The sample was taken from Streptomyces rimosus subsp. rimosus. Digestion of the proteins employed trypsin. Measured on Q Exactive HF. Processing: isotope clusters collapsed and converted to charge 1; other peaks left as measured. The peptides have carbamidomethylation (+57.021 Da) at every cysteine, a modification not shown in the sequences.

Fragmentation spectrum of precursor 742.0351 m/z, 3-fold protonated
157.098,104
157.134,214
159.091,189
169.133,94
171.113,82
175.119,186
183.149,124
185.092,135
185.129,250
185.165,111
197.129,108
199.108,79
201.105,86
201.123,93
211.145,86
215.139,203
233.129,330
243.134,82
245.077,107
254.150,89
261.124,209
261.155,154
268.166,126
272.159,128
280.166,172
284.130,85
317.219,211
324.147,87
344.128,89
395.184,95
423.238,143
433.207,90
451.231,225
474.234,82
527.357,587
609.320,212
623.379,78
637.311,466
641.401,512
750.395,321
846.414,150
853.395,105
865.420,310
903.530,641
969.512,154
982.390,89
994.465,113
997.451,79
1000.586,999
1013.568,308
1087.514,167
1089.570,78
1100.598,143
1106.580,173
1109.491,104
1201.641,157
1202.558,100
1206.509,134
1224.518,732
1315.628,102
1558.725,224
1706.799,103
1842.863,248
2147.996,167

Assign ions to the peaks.
  317.219 y3
  527.357 y5
  641.401 y6
  903.530 y8
  1000.586 y9
  243.134 b2
  451.231 b4
  637.311 b5
  750.395 b6
  865.420 b7
  994.465 b8
  1109.491 b9
  1224.518 b10
  1206.509 b10-H2O
  215.139 a2
  423.238 a4
  609.320 a5
  171.113 int(LG)
  183.149 int(PL-CO)
  211.145 int(PL)
  233.129 int(PY-CO)
  245.077 int(DE)
  261.124 int(PY)
  268.166 int(PLG)
  324.147 int(HW)
  395.184 int(AHW)
  474.234 int(PYVN)
  159.091 imm W

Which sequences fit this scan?
#1 IEAHWIDEDDPYVNPLGIK (prob. 99%)

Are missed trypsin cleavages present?
No missed sites.

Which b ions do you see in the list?
b2, b4, b5, b6, b7, b8, b9 and b10.